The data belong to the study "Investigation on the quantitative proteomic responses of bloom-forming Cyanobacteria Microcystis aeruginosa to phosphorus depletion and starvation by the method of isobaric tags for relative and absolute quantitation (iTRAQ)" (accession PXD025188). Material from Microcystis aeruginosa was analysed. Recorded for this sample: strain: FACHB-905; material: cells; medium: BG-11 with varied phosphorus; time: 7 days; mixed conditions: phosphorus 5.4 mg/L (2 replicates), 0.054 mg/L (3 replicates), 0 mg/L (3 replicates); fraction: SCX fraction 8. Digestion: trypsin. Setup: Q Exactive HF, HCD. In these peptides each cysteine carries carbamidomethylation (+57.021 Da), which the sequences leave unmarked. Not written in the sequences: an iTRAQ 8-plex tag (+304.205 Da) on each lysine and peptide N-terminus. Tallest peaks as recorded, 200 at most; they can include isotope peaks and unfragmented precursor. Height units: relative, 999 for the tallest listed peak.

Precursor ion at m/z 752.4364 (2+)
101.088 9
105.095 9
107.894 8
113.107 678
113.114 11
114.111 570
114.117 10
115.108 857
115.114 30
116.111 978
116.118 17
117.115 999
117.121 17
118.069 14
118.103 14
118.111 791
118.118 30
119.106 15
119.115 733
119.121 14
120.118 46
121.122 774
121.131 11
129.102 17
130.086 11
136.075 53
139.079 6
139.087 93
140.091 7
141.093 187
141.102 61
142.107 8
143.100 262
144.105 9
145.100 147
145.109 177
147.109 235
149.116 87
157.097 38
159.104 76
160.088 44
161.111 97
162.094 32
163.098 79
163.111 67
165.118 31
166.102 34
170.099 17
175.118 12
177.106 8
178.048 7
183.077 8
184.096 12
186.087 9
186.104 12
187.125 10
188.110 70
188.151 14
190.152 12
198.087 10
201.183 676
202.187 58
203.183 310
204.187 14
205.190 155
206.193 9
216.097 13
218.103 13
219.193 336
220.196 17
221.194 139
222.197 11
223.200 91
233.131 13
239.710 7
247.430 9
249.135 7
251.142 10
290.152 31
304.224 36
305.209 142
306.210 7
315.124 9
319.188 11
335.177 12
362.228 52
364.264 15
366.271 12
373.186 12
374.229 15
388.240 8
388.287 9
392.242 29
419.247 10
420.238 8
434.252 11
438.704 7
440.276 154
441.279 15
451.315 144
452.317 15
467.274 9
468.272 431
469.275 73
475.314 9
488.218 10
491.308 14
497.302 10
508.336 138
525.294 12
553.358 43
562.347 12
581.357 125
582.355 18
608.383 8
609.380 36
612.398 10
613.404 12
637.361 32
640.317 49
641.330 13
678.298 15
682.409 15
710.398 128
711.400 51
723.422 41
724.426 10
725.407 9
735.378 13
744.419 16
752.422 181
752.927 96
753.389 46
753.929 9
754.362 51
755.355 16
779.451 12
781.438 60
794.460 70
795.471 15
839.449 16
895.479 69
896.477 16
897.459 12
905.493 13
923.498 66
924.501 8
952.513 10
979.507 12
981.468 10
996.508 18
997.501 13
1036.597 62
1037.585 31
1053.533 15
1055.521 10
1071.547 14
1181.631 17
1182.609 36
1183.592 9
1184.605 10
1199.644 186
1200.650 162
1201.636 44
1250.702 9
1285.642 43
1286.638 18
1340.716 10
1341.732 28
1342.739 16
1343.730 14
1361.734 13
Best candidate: YIEANTGK 99%
Mods: only the fixed ones; Molecular formula: C53[13C]14H110N16[15N]2O20; Monoisotopic mass: 1502.8554 Da; Cleavages seen: 7 of 7; From protein: Glycosyl transferase (MAE_13030, B0JTT7); Location: 297-304; Taxon: Microcystis aeruginosa; Precursor neutral mass: 1502.858 Da
Peak identities: 113.11 -> tag reporter, 113.11 -> tag reporter, 114.11 -> tag reporter, 114.12 -> tag reporter, 115.11 -> tag reporter, 115.11 -> tag reporter, 116.11 -> tag reporter, 116.12 -> tag reporter, 117.12 -> tag reporter, 117.12 -> tag reporter, 118.10 -> tag reporter, 118.11 -> tag reporter, 118.12 -> tag reporter, 119.11 -> tag reporter, 119.12 -> tag reporter, 119.12 -> tag reporter, 120.12 -> tag reporter, 121.12 -> tag reporter, 136.08 -> imm Y, 305.21 -> cleaved tag, 306.21 -> cleaved tag iso1, 440.28 -> a(1)+, 441.28 -> a(1)+ iso1, 451.32 -> y(1)+, 452.32 -> y(1)+ iso1, 468.27 -> b(1)+, 469.28 -> b(1)+ iso1, 491.31 -> y(2)-NH3+, 508.34 -> y(2)+, 553.36 -> a(2)+, 581.36 -> b(2)+, 582.36 -> b(2)+ iso1, 609.38 -> y(3)+, 682.41 -> a(3)+, 710.40 -> b(3)+, 711.40 -> b(3)+ iso1, 723.42 -> y(4)+, 724.43 -> y(4)+ iso1, 781.44 -> b(4)+, 794.46 -> y(5)+, 895.48 -> b(5)+, 896.48 -> b(5)+ iso1, 905.49 -> y(6)-H2O+, 923.50 -> y(6)+, 924.50 -> y(6)+ iso1, 979.51 -> b(6)-NH3+, 996.51 -> b(6)+, 1036.60 -> y(7)+, 1053.53 -> b(7)+